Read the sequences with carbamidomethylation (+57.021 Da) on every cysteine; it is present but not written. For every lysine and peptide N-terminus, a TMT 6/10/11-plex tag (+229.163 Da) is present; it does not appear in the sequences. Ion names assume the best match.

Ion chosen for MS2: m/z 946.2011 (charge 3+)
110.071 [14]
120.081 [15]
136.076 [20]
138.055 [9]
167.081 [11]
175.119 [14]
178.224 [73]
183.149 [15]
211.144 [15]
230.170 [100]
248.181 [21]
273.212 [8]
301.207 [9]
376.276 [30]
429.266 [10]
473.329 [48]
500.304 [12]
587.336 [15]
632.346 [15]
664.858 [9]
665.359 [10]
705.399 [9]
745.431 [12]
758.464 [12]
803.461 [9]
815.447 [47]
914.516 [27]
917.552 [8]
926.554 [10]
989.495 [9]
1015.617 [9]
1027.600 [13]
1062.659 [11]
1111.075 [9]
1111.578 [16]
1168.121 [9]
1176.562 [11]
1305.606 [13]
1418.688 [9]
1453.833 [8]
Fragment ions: 136.076 is imm(Y); 230.170 is cleaved tag; 273.212 is a1; 301.207 is b1; 376.276 is y1; 429.266 is b3; 500.304 is b4; 587.336 is b5; 705.399 is y4; 815.447 is b7; 914.516 is b8; 1027.600 is b9; 1062.659 is y5; 1453.833 is y8
Candidates, best first:
  AGAASLDVIQEVEYVKEEAK (very strong, 99%)
Monoisotopic mass: 2835.5838 Da | Precursor mass error: -0.8 ppm | Bond coverage: 11 of 19 | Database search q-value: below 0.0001 | From protein: Probable ATP-dependent RNA helicase DDX41 (Ddx41, Q91VN6) | Protein positions: 401-420 | Precursor neutral mass: 2835.581 Da | Residues whose order the peaks leave open: G2-A3, L6-D7, Q10-V12, E13-V15, E17-A19

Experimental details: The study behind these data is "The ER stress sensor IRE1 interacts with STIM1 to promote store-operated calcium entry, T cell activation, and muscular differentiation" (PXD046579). Organism: Mus musculus. Recorded for this sample: strain: mouse embryonic fibroblasts; material: cells; medium: 25 mM glucose medium; extract: Fe-NTA phosphopeptide enrichment; mixed genotypes: IRE1 knockout and IRE1 knockout with IRE1-HA re-expression. The protease used was trypsin. Mass spectrometer Orbitrap Fusion Lumos, fragmentation HCD.